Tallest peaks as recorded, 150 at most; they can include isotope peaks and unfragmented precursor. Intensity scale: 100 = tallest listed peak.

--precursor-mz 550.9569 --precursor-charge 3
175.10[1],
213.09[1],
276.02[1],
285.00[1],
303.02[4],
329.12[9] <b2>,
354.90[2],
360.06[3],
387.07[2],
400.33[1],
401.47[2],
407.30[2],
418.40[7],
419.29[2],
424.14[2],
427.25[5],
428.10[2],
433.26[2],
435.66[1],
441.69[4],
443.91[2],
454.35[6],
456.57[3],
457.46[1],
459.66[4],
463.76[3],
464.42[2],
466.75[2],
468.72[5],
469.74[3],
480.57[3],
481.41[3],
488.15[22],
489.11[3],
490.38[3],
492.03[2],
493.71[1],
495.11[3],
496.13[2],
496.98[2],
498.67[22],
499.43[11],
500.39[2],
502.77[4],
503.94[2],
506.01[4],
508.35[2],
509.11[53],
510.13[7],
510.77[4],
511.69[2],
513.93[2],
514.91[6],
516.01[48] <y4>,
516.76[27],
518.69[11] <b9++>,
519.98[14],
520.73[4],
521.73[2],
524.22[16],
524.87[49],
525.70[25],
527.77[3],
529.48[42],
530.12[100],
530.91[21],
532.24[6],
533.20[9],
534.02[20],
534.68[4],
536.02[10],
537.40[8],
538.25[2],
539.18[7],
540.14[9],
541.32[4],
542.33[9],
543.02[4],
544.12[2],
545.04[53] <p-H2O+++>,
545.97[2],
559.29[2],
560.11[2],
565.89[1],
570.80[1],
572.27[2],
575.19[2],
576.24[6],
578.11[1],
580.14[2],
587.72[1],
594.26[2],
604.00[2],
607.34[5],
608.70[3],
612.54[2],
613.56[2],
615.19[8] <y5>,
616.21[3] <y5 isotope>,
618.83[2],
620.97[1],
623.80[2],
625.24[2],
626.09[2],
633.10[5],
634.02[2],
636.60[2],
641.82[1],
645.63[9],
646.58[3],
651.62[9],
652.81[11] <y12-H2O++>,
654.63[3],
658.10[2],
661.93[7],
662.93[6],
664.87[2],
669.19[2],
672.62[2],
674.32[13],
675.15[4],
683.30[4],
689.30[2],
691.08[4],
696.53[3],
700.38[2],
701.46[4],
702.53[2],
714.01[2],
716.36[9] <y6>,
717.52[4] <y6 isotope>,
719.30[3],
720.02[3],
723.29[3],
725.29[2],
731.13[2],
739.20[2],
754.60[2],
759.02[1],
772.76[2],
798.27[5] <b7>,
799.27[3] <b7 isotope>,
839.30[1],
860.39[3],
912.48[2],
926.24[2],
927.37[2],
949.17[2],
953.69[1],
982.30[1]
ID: [Carbamidomethyl]-RDPSVGEHTVEVLR
How sure: 0.70
Other contenders: RD[Carbamidomethyl]PSVGEHTVEVLR (prob. 0.10)
The site of the modification is ambiguous.
Measured neutral mass: 1649.849 Da

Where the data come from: Experimental condition: material: liver. Protein digestion was performed with trypsin. Fragmentation: CID. Fragment tolerance: 0.5 m/z.